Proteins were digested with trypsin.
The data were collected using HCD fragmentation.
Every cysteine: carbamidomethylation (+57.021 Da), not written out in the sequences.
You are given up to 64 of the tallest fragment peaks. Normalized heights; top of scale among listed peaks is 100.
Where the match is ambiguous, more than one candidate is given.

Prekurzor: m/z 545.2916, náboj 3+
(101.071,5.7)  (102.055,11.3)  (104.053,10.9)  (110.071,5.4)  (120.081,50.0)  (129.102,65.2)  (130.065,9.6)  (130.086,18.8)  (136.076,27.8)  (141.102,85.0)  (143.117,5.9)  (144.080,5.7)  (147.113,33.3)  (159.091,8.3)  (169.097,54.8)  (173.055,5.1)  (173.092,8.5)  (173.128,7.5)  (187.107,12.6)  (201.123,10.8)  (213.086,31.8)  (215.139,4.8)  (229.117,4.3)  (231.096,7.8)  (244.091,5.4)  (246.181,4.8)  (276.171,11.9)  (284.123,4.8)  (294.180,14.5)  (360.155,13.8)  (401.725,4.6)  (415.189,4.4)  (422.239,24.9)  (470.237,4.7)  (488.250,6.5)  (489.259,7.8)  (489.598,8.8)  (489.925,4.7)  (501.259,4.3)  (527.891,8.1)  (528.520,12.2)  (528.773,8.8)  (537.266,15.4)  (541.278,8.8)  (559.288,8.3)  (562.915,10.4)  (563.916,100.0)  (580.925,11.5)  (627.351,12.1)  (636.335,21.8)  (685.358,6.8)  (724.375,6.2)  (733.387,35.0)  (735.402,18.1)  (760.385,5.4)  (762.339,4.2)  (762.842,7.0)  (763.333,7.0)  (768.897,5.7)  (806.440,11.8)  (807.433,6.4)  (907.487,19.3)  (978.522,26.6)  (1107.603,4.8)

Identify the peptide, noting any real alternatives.
PAPDFKATAVVDGAFK (confidence 0.99)

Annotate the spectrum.
120.081 -> imm. F | 129.102 -> y1-H2O | 130.086 -> y1-NH3 | 141.102 -> a2 | 147.113 -> y1 | 169.097 -> b2 | 173.055 -> int. DG | 173.092 -> int. AT | 213.086 -> int. PD | 244.091 -> int. DGA | 276.171 -> y2-H2O | 284.123 -> int. APD | 294.180 -> y2 | 360.155 -> int. PDF | 422.239 -> y4 | 488.250 -> int. PDFK | 489.259 -> y14+++ | 489.598 -> y14+++ isotope | 537.266 -> y5 | 559.288 -> int. PDFKA | 627.351 -> y12++ | 636.335 -> y6 | 724.375 -> y14-H2O++ | 733.387 -> y14++ | 735.402 -> y7 | 760.385 -> y15-NH3++ | 806.440 -> y8 | 907.487 -> y9 | 978.522 -> y10